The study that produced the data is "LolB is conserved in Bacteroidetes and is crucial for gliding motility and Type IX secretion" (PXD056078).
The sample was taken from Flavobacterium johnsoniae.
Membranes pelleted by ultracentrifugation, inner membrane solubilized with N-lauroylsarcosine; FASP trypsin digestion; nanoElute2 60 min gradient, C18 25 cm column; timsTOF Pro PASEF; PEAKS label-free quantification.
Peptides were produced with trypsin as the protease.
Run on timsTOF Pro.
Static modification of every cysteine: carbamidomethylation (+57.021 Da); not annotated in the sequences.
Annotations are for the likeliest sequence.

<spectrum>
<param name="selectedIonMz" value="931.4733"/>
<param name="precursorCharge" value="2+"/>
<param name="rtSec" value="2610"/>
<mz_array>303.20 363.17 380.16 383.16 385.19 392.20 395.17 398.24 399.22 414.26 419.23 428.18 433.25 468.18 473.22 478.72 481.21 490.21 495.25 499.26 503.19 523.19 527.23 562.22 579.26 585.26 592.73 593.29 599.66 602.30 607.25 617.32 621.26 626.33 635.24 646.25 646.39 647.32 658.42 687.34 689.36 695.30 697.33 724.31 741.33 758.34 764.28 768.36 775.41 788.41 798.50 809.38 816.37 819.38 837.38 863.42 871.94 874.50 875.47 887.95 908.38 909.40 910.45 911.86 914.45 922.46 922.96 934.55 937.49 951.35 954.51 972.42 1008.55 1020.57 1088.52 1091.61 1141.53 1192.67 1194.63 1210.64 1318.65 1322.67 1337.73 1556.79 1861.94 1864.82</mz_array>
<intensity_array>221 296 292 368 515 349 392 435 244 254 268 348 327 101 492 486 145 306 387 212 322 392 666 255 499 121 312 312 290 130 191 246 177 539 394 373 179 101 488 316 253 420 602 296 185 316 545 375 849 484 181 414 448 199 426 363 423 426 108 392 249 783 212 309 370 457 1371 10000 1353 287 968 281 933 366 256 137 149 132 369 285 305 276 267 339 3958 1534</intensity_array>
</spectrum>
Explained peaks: 303.20 (y3); 646.39 (y6); 937.49 (y9); 1008.55 (y10); 1556.79 (y15); 887.95 (y17++); 363.17 (b4); 741.33 (b7); 1088.52 (b10); 724.31 (b7-NH3); 837.38 (b8-NH3); 1141.53 (b11-H2O); 922.46 (precursor-H2O++); 922.96 (precursor-NH3++); 1861.94 (precursor)
Proposed sequence: SAFGYQSLAYAGLETGVK
Conf.: 0.90
Lower-ranked matches: none
Mods: none; Formula: C85H128N20O27; Theoretical neutral mass: 1860.9258 Da; Share of listed intensity explained: 23%; Species: Flavobacterium johnsoniae